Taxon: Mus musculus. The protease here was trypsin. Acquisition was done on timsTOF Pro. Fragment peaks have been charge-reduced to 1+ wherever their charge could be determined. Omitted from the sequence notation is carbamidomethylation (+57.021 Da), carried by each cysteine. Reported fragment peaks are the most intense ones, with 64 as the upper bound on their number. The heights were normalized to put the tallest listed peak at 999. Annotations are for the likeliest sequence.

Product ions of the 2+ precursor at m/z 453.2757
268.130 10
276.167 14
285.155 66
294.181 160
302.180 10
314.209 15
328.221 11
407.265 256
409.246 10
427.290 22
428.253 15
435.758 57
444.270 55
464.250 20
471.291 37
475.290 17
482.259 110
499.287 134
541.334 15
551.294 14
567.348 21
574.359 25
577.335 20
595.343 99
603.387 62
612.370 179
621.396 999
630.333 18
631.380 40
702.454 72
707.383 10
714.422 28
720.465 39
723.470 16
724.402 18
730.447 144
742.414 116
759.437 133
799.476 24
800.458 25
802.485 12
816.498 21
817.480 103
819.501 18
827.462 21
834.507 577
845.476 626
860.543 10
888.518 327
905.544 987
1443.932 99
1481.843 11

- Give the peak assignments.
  [(294.18, "y2+"), (407.27, "y3+"), (621.40, "y4+"), (720.47, "y5+"), (834.51, "y6+"), (285.16, "b3+"), (499.29, "b4+"), (612.37, "b5+"), (759.44, "b6+"), (603.39, "y4-H2O+"), (817.48, "y6-NH3+"), (409.25, "y6-NH3++"), (268.13, "b3-NH3+"), (482.26, "b4-NH3+"), (595.34, "b5-NH3+"), (742.41, "b6-NH3+"), (471.29, "a4+"), (444.27, "p-H2O++"), (905.54, "p+"), (314.21, "VK(hib) internal"), (328.22, "K(hib)I internal"), (427.29, "VK(hib)I internal"), (428.25, "NVK(hib) internal"), (475.29, "K(hib)IF internal"), (541.33, "NVK(hib)I internal"), (574.36, "VK(hib)IF internal")]

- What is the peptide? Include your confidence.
  ANVK(hib)IFK (probable, 90%)